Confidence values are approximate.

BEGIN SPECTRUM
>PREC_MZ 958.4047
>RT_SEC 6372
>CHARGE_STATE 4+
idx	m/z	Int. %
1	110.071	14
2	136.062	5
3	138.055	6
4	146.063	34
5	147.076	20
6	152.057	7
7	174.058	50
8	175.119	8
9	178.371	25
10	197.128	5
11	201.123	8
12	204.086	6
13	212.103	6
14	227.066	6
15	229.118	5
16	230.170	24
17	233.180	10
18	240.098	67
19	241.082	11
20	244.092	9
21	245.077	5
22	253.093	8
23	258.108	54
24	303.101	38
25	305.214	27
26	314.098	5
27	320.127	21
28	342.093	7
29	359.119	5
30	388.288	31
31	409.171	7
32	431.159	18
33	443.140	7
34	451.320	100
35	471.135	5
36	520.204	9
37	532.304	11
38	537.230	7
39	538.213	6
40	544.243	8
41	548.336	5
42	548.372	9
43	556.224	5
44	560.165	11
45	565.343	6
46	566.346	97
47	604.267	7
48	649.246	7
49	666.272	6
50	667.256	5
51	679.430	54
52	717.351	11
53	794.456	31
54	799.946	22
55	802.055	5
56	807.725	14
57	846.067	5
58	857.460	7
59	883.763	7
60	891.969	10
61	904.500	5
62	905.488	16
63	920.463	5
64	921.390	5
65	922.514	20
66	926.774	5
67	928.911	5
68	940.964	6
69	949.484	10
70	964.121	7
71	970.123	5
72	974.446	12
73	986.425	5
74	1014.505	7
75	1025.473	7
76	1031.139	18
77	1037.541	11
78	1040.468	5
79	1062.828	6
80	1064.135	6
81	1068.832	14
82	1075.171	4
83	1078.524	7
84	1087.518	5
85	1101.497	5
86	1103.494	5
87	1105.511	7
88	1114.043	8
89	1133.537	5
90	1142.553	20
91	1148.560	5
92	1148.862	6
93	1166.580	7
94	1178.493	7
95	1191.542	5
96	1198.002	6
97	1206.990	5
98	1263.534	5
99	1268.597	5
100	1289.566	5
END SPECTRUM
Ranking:
  [Acetyl]-MEQLS[Phospho]DEEIDHGAEEDS[Phospho]DK[TMTpro]EDQDLDK[TMTpro] - almost certain
Modifications: acetylation on the N-terminus, phosphorylation on S5, phosphorylation on S17, a TMTpro tag on K19 and a TMTpro tag on K26
Molecular formula: C138[13C]14H240N34[15N]4O70P2S
Calculated monoisotopic mass: 3829.5935 Da
Explained intensity: 60%
Bonds covered: 15 of 25
From protein: Ras association (RalGDS/AF-6) and pleckstrin homology domains 1 (Raph1, F2Z3U3)
Protein's organism: Mus musculus
Neutral mass: 3829.590 Da
Residues the ladder does not order: S5-H11, G12-D16
Explained peaks: Imm-H at 110.071; a(1) at 146.063; b(1) at 174.058; int. ID-CO at 201.123; int. DE-H2O at 227.066; int. ID at 229.118; int. EQ-H2O at 240.098; int. DQ at 244.092; int. DE at 245.077; int. DH at 253.093; int. EQ at 258.108; b(2) at 303.101; cleaved tag at 305.214; int. DQD at 359.119; b(3) at 431.159; y(1) at 451.320; b(4) at 544.243; y(2)-H2O at 548.336; y(2) at 566.346; y(3) at 679.430; y(4) at 794.456; y(8)++ at 799.946; y(9)++ at 857.460; y(10)-H3PO4++ at 891.969; y(5)-H2O at 904.500; y(5)-NH3 at 905.488; y(5) at 922.514; y(10)++ at 940.964; y(11)-H3PO4++ at 949.484; y(6) at 1037.541; y(13)-H3PO4++ at 1078.524; y(14)-H3PO4++ at 1114.043; y(15)-H3PO4++ at 1142.553; y(7) at 1166.580; y(15)++ at 1191.542; y(17)-H3PO4++ at 1268.597

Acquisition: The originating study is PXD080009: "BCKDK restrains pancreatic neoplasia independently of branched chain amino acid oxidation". Species sampled: Mus musculus. Mouse pancreas tissue from a KRAS G12D PanIN model was analysed to study the role of BCKDK and BCKDH complex loss in pancreatic neoplasia. Phosphopeptides were enriched and quantified with TMT 16-plex labelling. Conditions of this sample: material: pancreas tissue; extract: phosphopeptide enrichment (Fe-NTA). Peptides were generated by digestion with trypsin. Acquisition details: instrument Orbitrap Fusion Lumos, fragmentation HCD.